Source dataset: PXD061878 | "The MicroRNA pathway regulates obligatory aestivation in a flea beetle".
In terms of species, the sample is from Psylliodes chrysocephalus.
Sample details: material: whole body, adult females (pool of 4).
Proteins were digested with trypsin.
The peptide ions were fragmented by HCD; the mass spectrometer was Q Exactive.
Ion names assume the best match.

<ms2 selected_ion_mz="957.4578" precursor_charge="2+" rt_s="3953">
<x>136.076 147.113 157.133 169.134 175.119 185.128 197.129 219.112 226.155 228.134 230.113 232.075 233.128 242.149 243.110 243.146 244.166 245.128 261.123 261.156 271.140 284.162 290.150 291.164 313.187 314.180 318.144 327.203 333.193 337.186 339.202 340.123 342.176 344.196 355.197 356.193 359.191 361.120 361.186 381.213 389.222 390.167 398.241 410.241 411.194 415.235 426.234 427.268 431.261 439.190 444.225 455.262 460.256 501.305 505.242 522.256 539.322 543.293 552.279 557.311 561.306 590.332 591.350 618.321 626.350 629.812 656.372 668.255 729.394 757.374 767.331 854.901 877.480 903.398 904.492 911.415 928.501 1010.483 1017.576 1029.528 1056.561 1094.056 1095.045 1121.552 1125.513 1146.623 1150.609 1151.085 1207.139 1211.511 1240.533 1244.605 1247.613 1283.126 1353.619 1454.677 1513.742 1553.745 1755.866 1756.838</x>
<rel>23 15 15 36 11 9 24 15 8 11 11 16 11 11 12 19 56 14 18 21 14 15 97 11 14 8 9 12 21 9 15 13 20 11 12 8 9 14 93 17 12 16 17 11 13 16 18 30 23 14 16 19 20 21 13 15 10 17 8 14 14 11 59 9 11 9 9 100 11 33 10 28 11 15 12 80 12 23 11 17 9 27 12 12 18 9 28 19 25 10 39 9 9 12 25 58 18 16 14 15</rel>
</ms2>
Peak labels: y1 +K (147.11) | y2 +P (244.17) | y3 +D (359.19) | y4 +Y (522.26) | y7 +PYE (911.42) | y8 +V (1010.48) | y9 +D (1125.51) | y10 +D (1240.53) | y11 +L (1353.62) | y12 +T (1454.68) | y13 +V (1553.75) | b3 +AAF (290.15) | b4 +A (361.19) | b5 +V (460.26) | b6 +T (561.31) | y2-H2O (226.16) | b6-H2O (543.29) | b7-H2O (656.37) | a4 (333.19) | int PYE (390.17) | int PYEYD (668.26) | immonium Y (136.08)
Sequence: AAFAVTLDDVPYEYDPK [99%]
Modified residues: none; Formula: C89H128N18O29; Calculated monoisotopic mass: 1912.9095 Da; Precursor error: -4.4 ppm; Matched intensity: 39%; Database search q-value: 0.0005; Source protein: carnitine O-palmitoyltransferase (PSYICH_LOCUS13788, A0A9P0D6D5); Residues: 412-428; Species: Psylliodes chrysocephalus; Observed mass: 1912.901 Da